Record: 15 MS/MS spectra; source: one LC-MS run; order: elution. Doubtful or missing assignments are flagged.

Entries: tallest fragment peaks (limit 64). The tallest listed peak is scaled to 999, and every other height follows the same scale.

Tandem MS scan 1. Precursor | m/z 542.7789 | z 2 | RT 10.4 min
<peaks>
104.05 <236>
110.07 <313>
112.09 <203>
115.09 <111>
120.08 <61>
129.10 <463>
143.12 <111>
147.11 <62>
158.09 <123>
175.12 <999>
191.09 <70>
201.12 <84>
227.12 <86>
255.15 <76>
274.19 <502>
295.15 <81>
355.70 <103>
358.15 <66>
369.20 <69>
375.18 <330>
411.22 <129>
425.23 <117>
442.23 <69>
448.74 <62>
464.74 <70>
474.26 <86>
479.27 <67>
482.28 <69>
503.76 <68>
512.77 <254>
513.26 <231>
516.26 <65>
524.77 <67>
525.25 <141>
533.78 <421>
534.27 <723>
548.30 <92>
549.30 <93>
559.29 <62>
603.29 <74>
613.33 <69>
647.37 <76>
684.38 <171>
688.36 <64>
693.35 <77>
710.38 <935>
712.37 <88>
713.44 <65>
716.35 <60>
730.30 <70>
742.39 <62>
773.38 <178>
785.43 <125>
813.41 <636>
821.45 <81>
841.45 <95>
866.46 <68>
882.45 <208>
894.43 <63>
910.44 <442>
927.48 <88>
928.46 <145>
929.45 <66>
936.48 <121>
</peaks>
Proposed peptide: MSRPMIGHR (prob. 0.99)
Ions assigned: imm. M 104.05; imm. H 110.07; imm. R-NH3 112.09; y1-NH3 158.09; y1 175.12; a2 191.09; y2-NH3 295.15; y6++ 355.70; b3-NH3 358.15; y3 369.20; b3 375.18; y7-NH3++ 425.23; y4 482.28; p-H2O++ 533.78; p-NH3++ 534.27; y5 613.33; a6 688.36; y6-NH3 693.35; y6 710.38; b6 716.35; b7 773.38; a8 882.45; b8 910.44; y8-NH3 936.48

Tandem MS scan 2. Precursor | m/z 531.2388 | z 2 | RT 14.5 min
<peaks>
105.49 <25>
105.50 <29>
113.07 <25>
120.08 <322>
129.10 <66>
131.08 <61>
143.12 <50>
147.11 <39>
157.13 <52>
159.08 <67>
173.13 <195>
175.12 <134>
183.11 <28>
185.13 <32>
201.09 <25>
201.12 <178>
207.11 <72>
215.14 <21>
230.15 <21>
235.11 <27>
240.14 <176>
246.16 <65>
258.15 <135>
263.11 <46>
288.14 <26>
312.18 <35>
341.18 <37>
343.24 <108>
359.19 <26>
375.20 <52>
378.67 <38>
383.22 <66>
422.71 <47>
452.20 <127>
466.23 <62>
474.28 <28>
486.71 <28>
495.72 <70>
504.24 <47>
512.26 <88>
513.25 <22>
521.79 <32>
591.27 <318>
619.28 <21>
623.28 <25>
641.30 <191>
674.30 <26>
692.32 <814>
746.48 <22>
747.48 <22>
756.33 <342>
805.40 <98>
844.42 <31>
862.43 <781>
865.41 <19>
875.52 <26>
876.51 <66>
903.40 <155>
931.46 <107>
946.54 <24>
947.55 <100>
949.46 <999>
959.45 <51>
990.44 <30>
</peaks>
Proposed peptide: ASFDEEAHR (prob. 0.99)
Ions assigned: imm. F 120.08; a2 131.08; b2 159.08; y1 175.12; b3-H2O 288.14; y2 312.18; y6++ 378.67; y3 383.22; y7++ 452.20; y8-H2O++ 486.71; y8++ 495.72; y4 512.26; y5 641.30; y6 756.33; y7 903.40; y8 990.44

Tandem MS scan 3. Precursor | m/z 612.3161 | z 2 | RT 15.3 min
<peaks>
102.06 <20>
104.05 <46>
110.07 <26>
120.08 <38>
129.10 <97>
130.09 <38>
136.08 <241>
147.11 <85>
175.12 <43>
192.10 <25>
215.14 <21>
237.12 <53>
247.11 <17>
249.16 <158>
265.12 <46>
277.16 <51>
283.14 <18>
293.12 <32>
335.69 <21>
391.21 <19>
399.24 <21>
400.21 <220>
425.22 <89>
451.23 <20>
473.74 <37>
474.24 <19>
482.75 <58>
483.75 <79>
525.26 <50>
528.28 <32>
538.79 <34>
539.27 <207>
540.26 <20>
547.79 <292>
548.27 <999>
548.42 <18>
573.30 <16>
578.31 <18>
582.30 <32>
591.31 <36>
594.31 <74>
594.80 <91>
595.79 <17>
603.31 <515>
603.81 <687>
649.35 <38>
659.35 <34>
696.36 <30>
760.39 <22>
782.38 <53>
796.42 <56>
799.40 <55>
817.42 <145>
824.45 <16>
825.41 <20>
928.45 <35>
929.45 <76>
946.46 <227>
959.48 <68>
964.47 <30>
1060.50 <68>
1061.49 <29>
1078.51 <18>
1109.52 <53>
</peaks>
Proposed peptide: not identified

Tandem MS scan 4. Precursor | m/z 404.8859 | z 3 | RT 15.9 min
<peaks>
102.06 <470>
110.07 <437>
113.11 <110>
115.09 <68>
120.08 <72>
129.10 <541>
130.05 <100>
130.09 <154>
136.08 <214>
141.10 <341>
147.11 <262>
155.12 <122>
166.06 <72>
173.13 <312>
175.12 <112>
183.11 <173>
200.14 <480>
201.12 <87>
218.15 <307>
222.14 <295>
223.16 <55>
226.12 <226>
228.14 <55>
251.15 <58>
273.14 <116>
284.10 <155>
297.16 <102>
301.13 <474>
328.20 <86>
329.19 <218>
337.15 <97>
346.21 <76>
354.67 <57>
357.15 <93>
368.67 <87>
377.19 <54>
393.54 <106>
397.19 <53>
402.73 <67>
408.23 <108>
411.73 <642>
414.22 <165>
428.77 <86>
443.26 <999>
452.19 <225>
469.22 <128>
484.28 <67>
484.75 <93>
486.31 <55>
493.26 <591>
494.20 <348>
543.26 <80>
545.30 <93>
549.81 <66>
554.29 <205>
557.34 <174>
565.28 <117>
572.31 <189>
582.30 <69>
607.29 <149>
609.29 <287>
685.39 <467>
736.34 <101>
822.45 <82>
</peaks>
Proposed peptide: NLYHIEPQAK (prob. 0.99)
Ions assigned: imm. E 102.06; imm. H 110.07; y1-H2O 129.10; y1-NH3 130.09; imm. Y 136.08; y1 147.11; a2 200.14; y2-NH3 201.12; y2 218.15; y4++ 222.14; HI-CO internal 223.16; PQ internal 226.12; b2 228.14; HI internal 251.15; YH-CO internal 273.14; PQA internal 297.16; YH internal 301.13; y3-H2O 328.20; y3-NH3 329.19; y3 346.21; b6-NH3++ 377.19; y7-H2O++ 402.73; y7++ 411.73; LYH internal 414.22; y4 443.26; y8-NH3++ 484.75; y8++ 493.26; YHIE internal 543.26; y9++ 549.81; y5-H2O 554.29; y5 572.31; y6 685.39; y7 822.45

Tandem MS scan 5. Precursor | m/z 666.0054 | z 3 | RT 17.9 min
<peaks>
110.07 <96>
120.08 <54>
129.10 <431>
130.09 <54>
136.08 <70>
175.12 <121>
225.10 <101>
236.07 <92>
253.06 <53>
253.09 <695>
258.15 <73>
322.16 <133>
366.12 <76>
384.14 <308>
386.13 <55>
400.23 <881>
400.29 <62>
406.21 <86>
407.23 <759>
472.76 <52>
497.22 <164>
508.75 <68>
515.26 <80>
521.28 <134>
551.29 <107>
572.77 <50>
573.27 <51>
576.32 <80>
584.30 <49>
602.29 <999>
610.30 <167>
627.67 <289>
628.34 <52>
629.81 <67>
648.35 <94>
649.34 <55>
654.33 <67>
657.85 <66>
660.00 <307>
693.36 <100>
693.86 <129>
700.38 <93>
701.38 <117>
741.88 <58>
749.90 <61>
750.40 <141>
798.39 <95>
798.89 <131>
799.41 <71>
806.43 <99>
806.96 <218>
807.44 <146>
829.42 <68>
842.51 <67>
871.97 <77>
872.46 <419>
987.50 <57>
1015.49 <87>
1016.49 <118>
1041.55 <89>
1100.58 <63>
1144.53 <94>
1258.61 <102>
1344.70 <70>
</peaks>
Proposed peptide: DHMLIKIEGEEGKDPQR selected as M+1 (prob. 0.99)
Ions assigned: imm. H 110.07; y1 175.12; a2 225.10; b2 253.09; b3-H2O 366.12; b3 384.14; y3 400.23; y7-H2O++ 406.21; b4 497.22; y4 515.26; y10++ 572.77; y10++ 13C 573.27; b5 610.30; p-NH3+++ 660.00; y12++ 693.36; y12++ 13C 693.86; y6 700.38; y6 13C 701.38; y13++ 749.90; y13++ 13C 750.40; b14++ 798.39; b14++ 13C 798.89; y14++ 806.43; y7 829.42; y15++ 871.97; y15++ 13C 872.46; y9 1015.49; y10 1144.53

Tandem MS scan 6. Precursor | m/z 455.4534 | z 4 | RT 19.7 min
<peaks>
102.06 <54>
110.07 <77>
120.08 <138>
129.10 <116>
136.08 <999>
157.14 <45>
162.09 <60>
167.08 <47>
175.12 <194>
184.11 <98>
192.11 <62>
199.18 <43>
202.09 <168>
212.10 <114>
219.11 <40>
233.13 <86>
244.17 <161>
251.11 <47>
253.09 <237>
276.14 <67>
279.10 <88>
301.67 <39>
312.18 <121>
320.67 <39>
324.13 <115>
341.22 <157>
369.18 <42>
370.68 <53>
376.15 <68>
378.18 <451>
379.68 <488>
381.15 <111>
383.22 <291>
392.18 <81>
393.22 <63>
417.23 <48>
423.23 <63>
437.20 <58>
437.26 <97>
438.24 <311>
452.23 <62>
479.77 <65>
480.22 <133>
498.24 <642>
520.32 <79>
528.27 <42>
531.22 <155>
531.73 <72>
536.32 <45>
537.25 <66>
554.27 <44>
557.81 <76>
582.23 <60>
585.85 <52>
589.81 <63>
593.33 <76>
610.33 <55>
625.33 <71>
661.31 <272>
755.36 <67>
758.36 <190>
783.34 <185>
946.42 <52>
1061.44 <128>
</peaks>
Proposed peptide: DHAGVGT(-h2o)YYDPYDAHR (prob. 0.85)
Ions assigned: imm. H 110.07; imm. Y 136.08; y1 175.12; y3++ 192.11; YD-CO internal 251.11; b2 253.09; YD internal 279.10; y2 312.18; b3 324.13; y6-H2O++ 370.68; YDP internal 376.15; y6++ 379.68; b4 381.15; y3 383.22; b8++ 392.18; y7++ 437.20; b5 480.22; y4 498.24; b10++ 531.22; b6 537.25; y5 661.31; y6 758.36; b8 783.34; b10 1061.44

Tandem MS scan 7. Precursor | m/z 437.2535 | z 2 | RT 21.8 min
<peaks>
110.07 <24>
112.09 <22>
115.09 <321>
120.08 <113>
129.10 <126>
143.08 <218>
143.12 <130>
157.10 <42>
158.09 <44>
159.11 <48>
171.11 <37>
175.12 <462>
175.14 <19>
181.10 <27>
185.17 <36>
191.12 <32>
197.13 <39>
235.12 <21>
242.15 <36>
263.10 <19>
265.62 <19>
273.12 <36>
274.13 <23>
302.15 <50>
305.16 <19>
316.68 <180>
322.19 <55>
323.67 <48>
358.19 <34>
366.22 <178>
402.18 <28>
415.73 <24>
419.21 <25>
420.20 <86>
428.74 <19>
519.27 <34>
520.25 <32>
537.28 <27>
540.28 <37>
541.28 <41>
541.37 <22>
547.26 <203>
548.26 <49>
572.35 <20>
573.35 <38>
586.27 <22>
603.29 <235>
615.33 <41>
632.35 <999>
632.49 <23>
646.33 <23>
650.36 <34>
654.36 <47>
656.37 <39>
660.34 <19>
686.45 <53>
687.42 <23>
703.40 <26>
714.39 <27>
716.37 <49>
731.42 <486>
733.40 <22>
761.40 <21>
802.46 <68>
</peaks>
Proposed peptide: AAVLT(-h2o)NFR (prob. 0.35)
Ions assigned: imm. R-NH3 112.09; a2 115.09; imm. F 120.08; b2 143.08; AV-CO internal 143.12; y1-NH3 158.09; AV internal 171.11; y1 175.12; LT(-h2o) internal 197.13; b3 242.15; y2-NH3 305.16; y5++ 316.68; y2 322.19; y6++ 366.22; y3-NH3 419.21; p-NH3++ 428.74; y4 519.27; y5-NH3 615.33; y5 632.35; y6-NH3 714.39; y6 731.42; y7 802.46

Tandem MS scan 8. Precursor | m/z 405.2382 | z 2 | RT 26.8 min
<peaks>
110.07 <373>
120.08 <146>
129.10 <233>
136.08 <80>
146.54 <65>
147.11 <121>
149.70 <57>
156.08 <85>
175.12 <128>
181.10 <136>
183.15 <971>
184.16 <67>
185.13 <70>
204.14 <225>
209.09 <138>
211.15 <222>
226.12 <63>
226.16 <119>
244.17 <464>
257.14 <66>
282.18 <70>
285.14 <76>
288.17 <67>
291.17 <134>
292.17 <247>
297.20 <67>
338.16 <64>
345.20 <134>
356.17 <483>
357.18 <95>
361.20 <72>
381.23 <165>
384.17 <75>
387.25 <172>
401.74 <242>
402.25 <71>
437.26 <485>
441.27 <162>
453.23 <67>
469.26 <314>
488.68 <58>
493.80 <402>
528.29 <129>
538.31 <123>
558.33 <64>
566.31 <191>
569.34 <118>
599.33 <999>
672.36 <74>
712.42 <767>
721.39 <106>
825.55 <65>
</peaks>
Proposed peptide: PLAFHPK (prob. 0.99)
Ions assigned: imm. H 110.07; imm. F 120.08; y1-H2O 129.10; y1 147.11; a2 183.15; LA internal 185.13; b2 211.15; y2-H2O 226.16; y2 244.17; FH-CO internal 257.14; b3 282.18; FH internal 285.14; AFH internal 356.17; y3 381.23; AFHP internal 453.23; LAFH internal 469.26; y4 528.29; b5 566.31; y5 599.33; y6 712.42

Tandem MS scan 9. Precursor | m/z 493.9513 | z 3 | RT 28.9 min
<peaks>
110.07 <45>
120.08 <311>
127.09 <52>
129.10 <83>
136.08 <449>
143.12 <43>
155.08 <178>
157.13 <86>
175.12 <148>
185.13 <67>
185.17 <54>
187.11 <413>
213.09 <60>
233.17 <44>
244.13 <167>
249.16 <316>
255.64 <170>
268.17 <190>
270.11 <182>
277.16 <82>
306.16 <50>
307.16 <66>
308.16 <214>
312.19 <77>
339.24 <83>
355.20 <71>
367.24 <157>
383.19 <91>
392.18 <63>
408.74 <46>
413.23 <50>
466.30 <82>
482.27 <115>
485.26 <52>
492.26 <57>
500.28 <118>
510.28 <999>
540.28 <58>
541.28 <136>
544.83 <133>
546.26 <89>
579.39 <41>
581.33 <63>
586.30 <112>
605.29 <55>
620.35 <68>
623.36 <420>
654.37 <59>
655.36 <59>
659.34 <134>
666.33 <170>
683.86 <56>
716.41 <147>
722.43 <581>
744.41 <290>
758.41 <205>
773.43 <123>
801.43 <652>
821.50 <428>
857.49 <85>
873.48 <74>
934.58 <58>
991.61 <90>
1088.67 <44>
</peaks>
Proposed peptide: LYDPGLVVLPTHR (prob. 0.99)
Ions assigned: imm. H 110.07; PG-CO internal 127.09; imm. Y 136.08; PG internal 155.08; y1 175.12; DP internal 213.09; a2 249.16; y4++ 255.64; PGL internal 268.17; DPG internal 270.11; b2 277.16; y5++ 312.19; PGLV internal 367.24; DPGL internal 383.19; b3 392.18; y3 413.23; PGLVV internal 466.30; y4-H2O 492.26; y4 510.28; y10++ 544.83; b5 546.26; PGLVVL internal 579.39; y5 623.36; b6 659.34; y6 722.43; b7 758.41; y7 821.50; b8 857.49; y8 934.58; y9 991.61; y10 1088.67

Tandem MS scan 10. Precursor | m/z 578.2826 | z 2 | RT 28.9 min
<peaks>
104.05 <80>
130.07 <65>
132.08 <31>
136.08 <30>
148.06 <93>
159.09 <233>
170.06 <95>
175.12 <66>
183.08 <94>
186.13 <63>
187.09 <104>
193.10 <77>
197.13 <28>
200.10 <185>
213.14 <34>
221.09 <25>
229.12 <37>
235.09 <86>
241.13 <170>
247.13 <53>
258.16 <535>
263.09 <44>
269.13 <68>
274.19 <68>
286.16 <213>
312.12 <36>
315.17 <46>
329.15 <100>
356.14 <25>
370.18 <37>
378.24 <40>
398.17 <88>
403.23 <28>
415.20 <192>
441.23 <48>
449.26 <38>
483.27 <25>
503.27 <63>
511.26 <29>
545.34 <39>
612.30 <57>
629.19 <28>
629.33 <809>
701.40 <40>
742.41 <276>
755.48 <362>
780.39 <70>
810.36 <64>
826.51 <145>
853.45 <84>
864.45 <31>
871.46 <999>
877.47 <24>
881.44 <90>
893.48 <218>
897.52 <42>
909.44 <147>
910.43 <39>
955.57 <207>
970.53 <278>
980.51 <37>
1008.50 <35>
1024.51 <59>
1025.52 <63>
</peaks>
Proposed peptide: MMIDRYVVE (prob. 0.85)
Ions assigned: imm. M 104.05; imm. Y 136.08; y1 148.06; y2-H2O 229.12; a2 235.09; y2 247.13; b2 263.09; y6 780.39; b6 810.36; a7 881.44; y7 893.48; b7 909.44; a8 980.51; b8 1008.50; y8 1024.51

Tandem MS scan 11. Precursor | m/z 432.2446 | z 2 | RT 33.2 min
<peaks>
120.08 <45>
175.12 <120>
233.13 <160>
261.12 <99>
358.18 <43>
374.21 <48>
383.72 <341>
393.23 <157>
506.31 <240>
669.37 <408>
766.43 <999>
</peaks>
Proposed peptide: PPYLFAR (prob. 0.99)
Ions assigned: imm. F 120.08; y1 175.12; PY-CO internal 233.13; PY internal 261.12; b3 358.18; PYL internal 374.21; y6++ 383.72; y3 393.23; y4 506.31; y5 669.37; y6 766.43

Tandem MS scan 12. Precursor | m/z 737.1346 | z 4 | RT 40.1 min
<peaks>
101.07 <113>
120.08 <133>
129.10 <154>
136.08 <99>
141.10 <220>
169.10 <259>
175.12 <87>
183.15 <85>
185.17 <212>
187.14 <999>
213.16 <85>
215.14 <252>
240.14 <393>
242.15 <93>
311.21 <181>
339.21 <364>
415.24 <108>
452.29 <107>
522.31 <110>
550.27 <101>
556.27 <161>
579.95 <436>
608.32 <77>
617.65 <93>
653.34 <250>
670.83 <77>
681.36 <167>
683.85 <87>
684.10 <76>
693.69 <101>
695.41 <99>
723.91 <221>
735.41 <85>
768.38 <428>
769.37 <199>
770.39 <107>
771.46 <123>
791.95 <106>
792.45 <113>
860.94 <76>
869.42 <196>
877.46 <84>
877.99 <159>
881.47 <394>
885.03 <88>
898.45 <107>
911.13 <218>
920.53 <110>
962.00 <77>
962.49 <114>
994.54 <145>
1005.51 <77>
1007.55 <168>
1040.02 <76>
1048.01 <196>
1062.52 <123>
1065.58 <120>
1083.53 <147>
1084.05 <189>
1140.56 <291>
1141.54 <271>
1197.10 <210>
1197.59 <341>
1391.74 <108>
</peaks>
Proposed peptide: TIPAAVINAGDGAHEHPTQALLDMFTVR (prob. 0.90)
Ions assigned: imm. Q 101.07; imm. F 120.08; y1 175.12; a2 187.14; b2 215.14; PAA internal 240.14; AAV internal 242.15; PAAV internal 339.21; PAAVI internal 452.29; y4 522.31; y5 653.34; y6 768.38; b16-NH3++ 769.37; y7 881.47; y26+++ 911.13; y17++ 962.00; y8 994.54; y19++ 1048.01; y9 1065.58; y20++ 1083.53; y21++ 1140.56; y22++ 1197.10; y22++ 13C 1197.59; y12 1391.74

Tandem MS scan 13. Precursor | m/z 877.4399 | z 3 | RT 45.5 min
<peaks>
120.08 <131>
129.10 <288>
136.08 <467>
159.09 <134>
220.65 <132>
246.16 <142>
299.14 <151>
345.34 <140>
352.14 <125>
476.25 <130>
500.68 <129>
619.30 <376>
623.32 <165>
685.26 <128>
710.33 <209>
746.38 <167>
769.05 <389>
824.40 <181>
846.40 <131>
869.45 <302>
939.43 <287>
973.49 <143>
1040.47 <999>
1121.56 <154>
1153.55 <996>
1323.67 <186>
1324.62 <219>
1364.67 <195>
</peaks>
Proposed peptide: MGYPAVFLTGAQAGIITDNSFSE(me)AR (prob. 0.85)
Ions assigned: imm. F 120.08; imm. Y 136.08; y2 246.16; b3 352.14; y4 476.25; b6 619.30; y5 623.32; y6 710.33; y7 824.40; y8 939.43; y9 1040.47; y10 1153.55; y12 1323.67; b14 1364.67

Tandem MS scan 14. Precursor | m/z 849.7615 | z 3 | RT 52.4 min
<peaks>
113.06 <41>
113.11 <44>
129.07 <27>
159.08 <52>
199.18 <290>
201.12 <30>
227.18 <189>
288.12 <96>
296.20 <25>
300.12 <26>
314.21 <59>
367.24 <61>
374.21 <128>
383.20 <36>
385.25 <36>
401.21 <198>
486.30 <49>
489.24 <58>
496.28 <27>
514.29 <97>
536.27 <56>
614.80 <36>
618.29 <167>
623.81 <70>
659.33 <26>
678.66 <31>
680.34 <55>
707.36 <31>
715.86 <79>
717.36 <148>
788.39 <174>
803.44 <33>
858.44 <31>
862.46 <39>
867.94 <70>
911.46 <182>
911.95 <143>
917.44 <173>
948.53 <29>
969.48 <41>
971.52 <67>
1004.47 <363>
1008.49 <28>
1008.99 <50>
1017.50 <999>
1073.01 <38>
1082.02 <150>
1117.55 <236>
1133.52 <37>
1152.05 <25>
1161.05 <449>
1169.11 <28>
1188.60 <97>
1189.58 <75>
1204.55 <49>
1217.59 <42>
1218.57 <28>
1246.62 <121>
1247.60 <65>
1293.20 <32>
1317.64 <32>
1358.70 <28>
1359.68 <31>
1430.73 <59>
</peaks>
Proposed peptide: no peptide assigned

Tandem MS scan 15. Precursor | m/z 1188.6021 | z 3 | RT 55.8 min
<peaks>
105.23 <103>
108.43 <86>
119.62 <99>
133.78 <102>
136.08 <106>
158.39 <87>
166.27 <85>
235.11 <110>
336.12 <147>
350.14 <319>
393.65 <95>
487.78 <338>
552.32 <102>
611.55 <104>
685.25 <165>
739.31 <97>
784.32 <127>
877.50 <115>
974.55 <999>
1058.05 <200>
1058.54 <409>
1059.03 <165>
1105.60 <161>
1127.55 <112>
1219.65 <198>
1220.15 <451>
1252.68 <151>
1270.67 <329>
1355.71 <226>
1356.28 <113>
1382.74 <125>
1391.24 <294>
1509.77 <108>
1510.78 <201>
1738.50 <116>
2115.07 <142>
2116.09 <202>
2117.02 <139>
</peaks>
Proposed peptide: AYDYGDVAGLTPLLPMYTLGAEFMPPGIHAGGLR (prob. 0.90)
Ions assigned: imm. Y 136.08; b2 235.11; DYG internal 336.12; b3 350.14; y10++ 487.78; PLLPM internal 552.32; b6 685.25; b7 784.32; y9 877.50; y10 974.55; y20++ 1058.05; y20++ 13C 1058.54; y11 1105.60; y23++ 1219.65; y23++ 13C 1220.15; y12 1252.68; y15 1509.77; y20 2115.07; y20 13C 2116.09

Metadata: The material is from Desulfofundulus sp. TPOSR. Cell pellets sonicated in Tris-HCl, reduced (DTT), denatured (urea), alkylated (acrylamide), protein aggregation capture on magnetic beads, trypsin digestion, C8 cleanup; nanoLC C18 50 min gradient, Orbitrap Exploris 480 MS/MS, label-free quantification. The sample: strain: TPOSR (DSM 110707); genome: GCF_011393055.1; material: cells; treatment: lactate (20 mM) as electron donor; time: mid-exponential phase. Proteins were cut into peptides with trypsin. The measurements used Orbitrap Exploris 480 as the mass spectrometer and HCD for fragmentation.